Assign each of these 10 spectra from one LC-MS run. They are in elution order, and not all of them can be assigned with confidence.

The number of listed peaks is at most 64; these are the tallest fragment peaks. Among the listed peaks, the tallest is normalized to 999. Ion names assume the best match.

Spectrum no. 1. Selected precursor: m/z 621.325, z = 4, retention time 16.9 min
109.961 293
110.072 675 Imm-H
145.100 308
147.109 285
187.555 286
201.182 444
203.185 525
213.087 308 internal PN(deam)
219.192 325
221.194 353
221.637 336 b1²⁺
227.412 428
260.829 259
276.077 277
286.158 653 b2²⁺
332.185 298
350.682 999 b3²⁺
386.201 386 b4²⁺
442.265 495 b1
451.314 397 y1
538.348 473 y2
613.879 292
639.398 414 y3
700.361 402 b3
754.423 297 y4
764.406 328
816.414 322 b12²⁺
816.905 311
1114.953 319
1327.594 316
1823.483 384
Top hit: (itraq8)-HEEAPGHRPTTNPN(deam)TSK(itraq8)
Estimated probability: 0.85
Modified residues: an iTRAQ 8-plex tag on the N-terminus, deamidation on N14 and an iTRAQ 8-plex tag on K17
Calculated monoisotopic mass: 2481.2822 Da
Intensity explained: 51%
Cleavages seen: 9 of 16
Neutral mass: 2481.271 Da

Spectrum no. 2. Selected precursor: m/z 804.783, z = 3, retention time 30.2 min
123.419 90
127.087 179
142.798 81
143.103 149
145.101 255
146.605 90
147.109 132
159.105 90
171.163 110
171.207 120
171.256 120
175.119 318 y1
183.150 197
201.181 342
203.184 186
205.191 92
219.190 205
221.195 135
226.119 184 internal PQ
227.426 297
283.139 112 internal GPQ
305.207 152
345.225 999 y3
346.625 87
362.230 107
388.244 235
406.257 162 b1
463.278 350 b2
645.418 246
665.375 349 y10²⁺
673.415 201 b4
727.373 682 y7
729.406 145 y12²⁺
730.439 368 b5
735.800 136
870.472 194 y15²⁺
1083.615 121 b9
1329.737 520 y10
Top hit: (itraq8)-TGPIGPQGAP(ox)GK(itraq8)P(ox)GPDGLR
Estimated probability: 0.70
Neutral mass: 2411.327 Da

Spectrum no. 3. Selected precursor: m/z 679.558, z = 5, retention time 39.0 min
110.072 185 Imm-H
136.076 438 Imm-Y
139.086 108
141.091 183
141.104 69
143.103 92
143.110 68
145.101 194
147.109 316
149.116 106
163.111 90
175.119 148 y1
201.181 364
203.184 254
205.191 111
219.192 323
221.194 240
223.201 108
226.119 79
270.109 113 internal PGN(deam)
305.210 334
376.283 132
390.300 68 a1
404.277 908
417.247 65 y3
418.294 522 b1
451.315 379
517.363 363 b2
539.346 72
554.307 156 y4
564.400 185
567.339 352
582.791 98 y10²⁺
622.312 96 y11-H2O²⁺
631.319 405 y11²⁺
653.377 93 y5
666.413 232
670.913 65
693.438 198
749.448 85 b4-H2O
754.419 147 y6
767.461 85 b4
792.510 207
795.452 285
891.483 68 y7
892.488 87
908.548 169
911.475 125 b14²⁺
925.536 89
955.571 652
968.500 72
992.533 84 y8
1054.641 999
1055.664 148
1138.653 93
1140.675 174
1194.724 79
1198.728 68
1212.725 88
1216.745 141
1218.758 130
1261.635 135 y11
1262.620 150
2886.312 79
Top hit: (itraq8)-IVYSPQDGTRPSESIVVPGN(deam)THTVHLER
Estimated probability: 0.85
Modified residues: an iTRAQ 8-plex tag on the N-terminus and deamidation on N20
Calculated monoisotopic mass: 3392.7631 Da
Intensity explained: 27%
Cleavages seen: 13 of 27
Neutral mass: 3392.754 Da

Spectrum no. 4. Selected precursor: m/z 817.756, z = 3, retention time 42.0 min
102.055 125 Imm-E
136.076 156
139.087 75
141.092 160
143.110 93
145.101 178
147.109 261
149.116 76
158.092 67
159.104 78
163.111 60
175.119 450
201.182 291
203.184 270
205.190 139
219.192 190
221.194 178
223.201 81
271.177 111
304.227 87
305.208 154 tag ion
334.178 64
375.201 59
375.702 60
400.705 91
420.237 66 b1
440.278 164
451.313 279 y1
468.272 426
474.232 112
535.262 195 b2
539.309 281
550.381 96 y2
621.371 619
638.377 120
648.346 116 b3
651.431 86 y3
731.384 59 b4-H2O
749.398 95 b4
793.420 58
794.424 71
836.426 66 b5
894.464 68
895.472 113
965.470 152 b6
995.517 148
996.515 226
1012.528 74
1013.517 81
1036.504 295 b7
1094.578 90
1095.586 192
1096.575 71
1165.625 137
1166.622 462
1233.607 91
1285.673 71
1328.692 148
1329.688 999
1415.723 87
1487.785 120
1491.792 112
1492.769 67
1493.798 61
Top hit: (itraq8)-DDITSEAIASSSADMTVK(itraq8) isolated at M+2
Estimated probability: 0.90
Modified residues: an iTRAQ 8-plex tag on the N-terminus and an iTRAQ 8-plex tag on K18
Calculated monoisotopic mass: 2448.2515 Da
Intensity explained: 17%
Cleavages seen: 10 of 17
Neutral mass: 2450.246 Da (M+2 peak)

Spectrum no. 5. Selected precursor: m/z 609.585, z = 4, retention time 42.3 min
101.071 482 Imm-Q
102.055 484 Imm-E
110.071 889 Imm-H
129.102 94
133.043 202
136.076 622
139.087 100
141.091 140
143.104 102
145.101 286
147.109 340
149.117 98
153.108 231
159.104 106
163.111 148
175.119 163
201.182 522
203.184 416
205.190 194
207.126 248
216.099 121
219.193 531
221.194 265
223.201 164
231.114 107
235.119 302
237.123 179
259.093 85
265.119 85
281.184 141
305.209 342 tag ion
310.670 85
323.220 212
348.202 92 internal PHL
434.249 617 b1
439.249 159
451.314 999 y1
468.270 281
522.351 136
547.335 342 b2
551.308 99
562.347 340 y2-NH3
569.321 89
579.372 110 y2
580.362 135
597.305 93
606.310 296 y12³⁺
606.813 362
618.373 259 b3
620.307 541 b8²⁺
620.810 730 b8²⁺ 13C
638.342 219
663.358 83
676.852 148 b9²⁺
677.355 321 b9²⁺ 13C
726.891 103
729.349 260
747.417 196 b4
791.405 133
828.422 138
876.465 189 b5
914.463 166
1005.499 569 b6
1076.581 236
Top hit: (itraq8)-ELAEEEPHLVEQFQK(itraq8) isolated at M+1
Estimated probability: 0.98
Modified residues: an iTRAQ 8-plex tag on the N-terminus and an iTRAQ 8-plex tag on K15
Calculated monoisotopic mass: 2433.3001 Da
Intensity explained: 47%
Cleavages seen: 10 of 14
Neutral mass: 2434.311 Da (M+1 peak)

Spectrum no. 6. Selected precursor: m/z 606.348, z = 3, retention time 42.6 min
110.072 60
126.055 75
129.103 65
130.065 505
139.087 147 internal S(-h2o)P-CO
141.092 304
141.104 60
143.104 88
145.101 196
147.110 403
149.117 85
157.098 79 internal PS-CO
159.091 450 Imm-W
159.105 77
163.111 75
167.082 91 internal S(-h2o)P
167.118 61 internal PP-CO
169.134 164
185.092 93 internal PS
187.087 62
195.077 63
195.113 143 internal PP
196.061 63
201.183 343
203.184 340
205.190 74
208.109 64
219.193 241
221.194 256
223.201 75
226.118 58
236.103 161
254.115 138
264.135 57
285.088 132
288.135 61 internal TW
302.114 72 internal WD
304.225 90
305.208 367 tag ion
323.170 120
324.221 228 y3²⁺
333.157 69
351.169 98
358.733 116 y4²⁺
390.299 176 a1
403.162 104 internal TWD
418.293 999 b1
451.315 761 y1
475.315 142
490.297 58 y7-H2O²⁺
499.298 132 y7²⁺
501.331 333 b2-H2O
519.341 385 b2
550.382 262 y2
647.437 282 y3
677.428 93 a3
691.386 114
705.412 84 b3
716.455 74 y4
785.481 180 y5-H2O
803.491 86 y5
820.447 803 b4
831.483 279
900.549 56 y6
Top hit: (itraq8)-ITWDPPSS(-h2o)PVK(itraq8)
Estimated probability: 0.80
Other possibilities: (itraq8)-ITWDPPS(-h2o)SPVK(itraq8) [0.05]
Neutral mass: 1816.022 Da

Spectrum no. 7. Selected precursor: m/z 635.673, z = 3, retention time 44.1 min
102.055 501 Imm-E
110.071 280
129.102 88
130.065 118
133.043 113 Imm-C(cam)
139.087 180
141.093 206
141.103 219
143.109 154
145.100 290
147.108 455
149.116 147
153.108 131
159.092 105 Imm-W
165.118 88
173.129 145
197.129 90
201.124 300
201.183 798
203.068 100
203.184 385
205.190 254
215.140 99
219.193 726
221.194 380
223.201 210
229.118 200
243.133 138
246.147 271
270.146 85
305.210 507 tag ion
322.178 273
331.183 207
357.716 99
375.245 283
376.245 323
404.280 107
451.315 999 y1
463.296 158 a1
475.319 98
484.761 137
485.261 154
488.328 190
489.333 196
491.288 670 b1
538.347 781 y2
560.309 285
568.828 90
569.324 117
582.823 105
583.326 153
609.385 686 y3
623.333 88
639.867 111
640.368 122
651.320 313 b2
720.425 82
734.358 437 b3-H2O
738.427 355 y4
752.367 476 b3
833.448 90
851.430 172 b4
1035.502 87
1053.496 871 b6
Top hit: (itraq8)-WC(cam)TVSDLEASK(itraq8) isolated at M+1
Estimated probability: 0.99
Modified residues: an iTRAQ 8-plex tag on the N-terminus, carbamidomethylation on C2 and an iTRAQ 8-plex tag on K11
Calculated monoisotopic mass: 1902.9971 Da
Intensity explained: 42%
Cleavages seen: 9 of 10
Neutral mass: 1903.997 Da (M+1 peak)

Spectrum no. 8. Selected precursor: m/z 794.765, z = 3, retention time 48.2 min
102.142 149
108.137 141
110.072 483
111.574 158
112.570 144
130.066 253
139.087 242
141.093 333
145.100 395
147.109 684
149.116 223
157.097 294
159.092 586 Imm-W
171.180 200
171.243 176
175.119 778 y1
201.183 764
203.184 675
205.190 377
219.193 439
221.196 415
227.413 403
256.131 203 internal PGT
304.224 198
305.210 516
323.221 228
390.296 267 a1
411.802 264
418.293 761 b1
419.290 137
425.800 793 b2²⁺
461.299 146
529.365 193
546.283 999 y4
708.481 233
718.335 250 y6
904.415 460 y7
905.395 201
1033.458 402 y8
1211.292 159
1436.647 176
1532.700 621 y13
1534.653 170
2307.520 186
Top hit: (itraq8)-LK(itraq8)PGTMIEWGN(deam)NWAR
Estimated probability: 0.98
Modified residues: an iTRAQ 8-plex tag on the N-terminus, an iTRAQ 8-plex tag on K2 and deamidation on N11
Calculated monoisotopic mass: 2381.2775 Da
Intensity explained: 39%
Cleavages seen: 7 of 14
Neutral mass: 2381.273 Da

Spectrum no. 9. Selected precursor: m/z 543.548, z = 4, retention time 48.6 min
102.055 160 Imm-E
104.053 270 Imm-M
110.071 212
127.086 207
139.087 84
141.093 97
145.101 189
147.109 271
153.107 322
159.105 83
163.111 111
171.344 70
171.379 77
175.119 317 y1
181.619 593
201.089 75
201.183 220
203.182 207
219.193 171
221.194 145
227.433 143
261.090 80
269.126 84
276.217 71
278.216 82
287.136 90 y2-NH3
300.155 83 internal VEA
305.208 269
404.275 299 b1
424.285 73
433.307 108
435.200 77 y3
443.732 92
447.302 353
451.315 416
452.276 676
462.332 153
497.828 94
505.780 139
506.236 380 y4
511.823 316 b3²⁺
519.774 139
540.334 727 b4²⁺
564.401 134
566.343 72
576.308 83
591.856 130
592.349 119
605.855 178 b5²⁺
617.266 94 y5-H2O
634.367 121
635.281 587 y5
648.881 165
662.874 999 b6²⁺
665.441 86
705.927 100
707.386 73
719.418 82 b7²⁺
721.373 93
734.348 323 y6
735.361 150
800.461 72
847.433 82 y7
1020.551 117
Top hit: (itraq8)-VK(itraq8)E(cam)GMNIVEAMER
Estimated probability: 0.65
Other possibilities: (itraq8)-VK(itraq8)EGM(cam)NIVEAMER [0.05]
Neutral mass: 2170.163 Da

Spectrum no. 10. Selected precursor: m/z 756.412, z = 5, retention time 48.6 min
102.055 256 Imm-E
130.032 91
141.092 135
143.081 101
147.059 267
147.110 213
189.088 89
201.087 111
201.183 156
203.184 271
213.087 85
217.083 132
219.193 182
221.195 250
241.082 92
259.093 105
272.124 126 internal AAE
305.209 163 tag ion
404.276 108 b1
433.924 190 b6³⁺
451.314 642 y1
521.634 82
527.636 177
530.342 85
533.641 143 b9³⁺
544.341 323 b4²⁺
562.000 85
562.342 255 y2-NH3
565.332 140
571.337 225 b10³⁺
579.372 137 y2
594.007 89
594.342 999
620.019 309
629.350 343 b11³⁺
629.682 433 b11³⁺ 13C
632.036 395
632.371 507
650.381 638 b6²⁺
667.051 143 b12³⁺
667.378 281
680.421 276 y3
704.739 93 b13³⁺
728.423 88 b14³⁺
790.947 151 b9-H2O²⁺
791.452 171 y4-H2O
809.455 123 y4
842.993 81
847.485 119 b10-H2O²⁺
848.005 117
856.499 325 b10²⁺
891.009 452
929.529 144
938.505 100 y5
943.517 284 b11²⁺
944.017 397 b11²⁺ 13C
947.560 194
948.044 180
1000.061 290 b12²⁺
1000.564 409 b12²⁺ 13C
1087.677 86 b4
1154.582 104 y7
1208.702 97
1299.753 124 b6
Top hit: (itraq8)-VNK(itraq8)HPDPTTLC(pam)LIAAEAGLSEEETQK(itraq8)
Estimated probability: 0.90
Modified residues: an iTRAQ 8-plex tag on the N-terminus, an iTRAQ 8-plex tag on K3, propionamide on C11 and an iTRAQ 8-plex tag on K26
Calculated monoisotopic mass: 3777.0387 Da
Intensity explained: 52%
Cleavages seen: 15 of 25
Neutral mass: 3777.024 Da

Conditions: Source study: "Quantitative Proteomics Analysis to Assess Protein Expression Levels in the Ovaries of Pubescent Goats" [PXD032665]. The analysed material came from Capra hircus. Experimental condition: strain: Anhui white goat; material: ovary; itraq mix: prepubertal and pubertal ovaries. Digestion was done with trypsin. The data come from Q Exactive HF.